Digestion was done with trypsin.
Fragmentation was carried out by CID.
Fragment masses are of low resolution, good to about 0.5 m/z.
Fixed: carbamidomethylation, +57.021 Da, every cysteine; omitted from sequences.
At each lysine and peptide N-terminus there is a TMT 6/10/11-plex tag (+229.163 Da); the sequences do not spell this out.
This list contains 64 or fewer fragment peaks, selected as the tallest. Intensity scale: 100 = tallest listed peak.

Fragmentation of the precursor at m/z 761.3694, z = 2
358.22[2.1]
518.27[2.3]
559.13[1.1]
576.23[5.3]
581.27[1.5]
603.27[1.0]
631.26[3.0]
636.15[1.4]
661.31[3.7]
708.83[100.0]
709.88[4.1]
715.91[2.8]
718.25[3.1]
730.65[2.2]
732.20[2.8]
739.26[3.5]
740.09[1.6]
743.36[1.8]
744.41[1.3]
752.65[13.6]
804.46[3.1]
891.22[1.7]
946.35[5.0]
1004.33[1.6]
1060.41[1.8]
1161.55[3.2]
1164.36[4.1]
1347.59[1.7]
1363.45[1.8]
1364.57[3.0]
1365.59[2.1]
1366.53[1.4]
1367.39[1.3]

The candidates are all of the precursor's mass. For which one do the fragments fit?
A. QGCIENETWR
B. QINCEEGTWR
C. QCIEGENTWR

Choose C, QCIEGENTWR.

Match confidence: confident
Fragment matches:
- 576.23: y4
- 1164.36: y9
- 358.22: b1
- 518.27: b2
- 631.26: b3
- 946.35: b6
- 1060.41: b7
- 1161.55: b8
- 1347.59: b9
- 732.20: a4